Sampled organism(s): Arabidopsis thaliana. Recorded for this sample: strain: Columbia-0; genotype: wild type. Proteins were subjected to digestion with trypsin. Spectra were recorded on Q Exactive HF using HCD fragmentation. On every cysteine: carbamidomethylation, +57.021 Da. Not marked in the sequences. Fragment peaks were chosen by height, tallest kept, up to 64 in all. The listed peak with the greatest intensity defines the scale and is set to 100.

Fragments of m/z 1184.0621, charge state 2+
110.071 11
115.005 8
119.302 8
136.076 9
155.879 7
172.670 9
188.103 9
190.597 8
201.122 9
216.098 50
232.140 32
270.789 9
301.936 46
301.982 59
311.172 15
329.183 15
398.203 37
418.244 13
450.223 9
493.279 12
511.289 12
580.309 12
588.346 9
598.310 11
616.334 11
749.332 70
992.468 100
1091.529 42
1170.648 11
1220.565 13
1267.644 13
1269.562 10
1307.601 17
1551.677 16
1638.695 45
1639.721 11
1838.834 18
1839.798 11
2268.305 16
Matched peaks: 232.140 [y2 +GR] | 418.244 [y4 +SV] | 749.332 [y7 +SDE] | 992.468 [y10 +GSV] | 1091.529 [y11 +V] | 1220.565 [y12 +E] | 1307.601 [y13 +S] | 1551.677 [y15 +DE] | 1638.695 [y16 +S] | 1838.834 [y18 +SL] | 216.098 [b2 +NT] | 329.183 [b3 +I] | 616.334 [b6 +SLS] | 311.172 [b3-H2O] | 398.203 [b4-H2O] | 511.289 [b5-H2O] | 598.310 [b6-H2O] | 188.103 [a2] | 201.122 [int IS]
Match: NTISLSLSDESEVGSVSDESVGR
Certainty: 0.99
Modified residues: none; Explained intensity: 65%; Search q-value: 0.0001; Precursor neutral mass: 2366.110 Da; Stretches of unproven order: N1-T2, S4-L5, D9-E10, G14-V16, S17-E19, S20-V21, G22-R23